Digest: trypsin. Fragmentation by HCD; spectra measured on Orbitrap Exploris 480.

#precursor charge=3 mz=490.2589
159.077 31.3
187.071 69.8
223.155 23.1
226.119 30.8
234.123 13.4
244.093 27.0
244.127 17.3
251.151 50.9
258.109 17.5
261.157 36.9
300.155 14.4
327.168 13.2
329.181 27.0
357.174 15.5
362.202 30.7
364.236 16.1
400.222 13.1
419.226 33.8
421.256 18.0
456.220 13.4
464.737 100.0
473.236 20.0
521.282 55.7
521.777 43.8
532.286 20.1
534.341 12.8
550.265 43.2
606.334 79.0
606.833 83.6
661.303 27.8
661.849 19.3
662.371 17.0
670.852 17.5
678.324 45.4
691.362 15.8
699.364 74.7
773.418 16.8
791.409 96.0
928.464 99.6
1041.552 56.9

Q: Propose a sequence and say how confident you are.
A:
#1 AGEGIIHLQMGTNK (near certain, 99%)

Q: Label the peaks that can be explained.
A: 261.157 (y2); 362.202 (y3); 419.226 (y4); 550.265 (y5); 678.324 (y6); 791.409 (y7); 928.464 (y8); 464.737 (y8²⁺); 1041.552 (y9); 521.282 (y9²⁺); 606.334 (y11²⁺); 670.852 (y12²⁺); 699.364 (y13²⁺); 258.109 (b3); 244.127 (y2-NH3); 661.303 (y6-NH3); 456.220 (y8-NH3²⁺); 661.849 (y12-H2O²⁺); 159.077 (int(GT)); 187.071 (int(GE)); 223.155 (int(IH-CO)); 244.093 (int(GEG)); 251.151 (int(IH)); 300.155 (int(EGI)); 357.174 (int(GEGI)); 364.236 (int(IIH)); 421.256 (int(GIIH)); 606.833 (y11²⁺ isotope)